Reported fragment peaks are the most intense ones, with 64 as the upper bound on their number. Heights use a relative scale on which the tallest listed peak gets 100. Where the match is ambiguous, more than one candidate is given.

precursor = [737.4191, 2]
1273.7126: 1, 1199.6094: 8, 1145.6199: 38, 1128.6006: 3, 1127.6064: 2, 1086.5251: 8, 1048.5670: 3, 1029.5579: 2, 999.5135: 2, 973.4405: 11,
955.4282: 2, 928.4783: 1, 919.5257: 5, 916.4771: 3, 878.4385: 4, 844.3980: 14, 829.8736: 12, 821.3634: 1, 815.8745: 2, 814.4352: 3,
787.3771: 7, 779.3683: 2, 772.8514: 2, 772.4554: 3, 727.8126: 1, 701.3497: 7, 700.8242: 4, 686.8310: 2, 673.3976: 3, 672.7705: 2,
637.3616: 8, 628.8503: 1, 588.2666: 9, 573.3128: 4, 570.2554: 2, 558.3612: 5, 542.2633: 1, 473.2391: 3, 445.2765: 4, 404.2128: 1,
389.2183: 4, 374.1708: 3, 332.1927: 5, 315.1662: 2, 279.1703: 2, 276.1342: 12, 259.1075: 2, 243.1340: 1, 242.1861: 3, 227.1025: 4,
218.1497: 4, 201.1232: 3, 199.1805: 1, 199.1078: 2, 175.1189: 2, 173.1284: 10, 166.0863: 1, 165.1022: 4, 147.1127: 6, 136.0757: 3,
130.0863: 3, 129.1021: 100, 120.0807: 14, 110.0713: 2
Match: SLKPEFVDIINAK
Match probability: 99%
Mods: none
Formula: C68H112N16O20
Precursor error: -0.2 ppm
Backbone bonds with an ion: 10 of 12
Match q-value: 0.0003
Protein: Triosephosphate isomerase (TPI1, Q5E956)
Protein positions: 236-248
Species: Bos taurus
Matched peaks: 120.0807 (immonium F), 129.1021 (y1-H2O+), 130.0863 (y1-NH3+), 147.1127 (y1+), 173.1284 (a2+), 201.1232 (b2+), 218.1497 (y2+), 315.1662 (y3-NH3+), 332.1927 (y3+), 374.1708 (internal PEF), 445.2765 (y4+), 473.2391 (internal PEFV), 558.3612 (y5+), 573.3128 (y10++), 588.2666 (internal PEFVD), 628.8503 (b11++), 637.3616 (y11++), 701.3497 (internal PEFVDI), 772.4554 (y7+), 916.4771 (b8+), 919.5257 (y8+), 1029.5579 (b9+), 1048.5670 (y9+), 1127.6064 (y10-H2O+), 1128.6006 (y10-NH3+), 1145.6199 (y10+), 1273.7126 (y11+)

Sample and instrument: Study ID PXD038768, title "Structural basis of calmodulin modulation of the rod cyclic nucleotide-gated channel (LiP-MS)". Organism of origin: Bos taurus. Sample details: material: rod outer segment membranes. Protease for the digest: trypsin. Peptides were fragmented with HCD and the spectra were recorded on Orbitrap Exploris 480.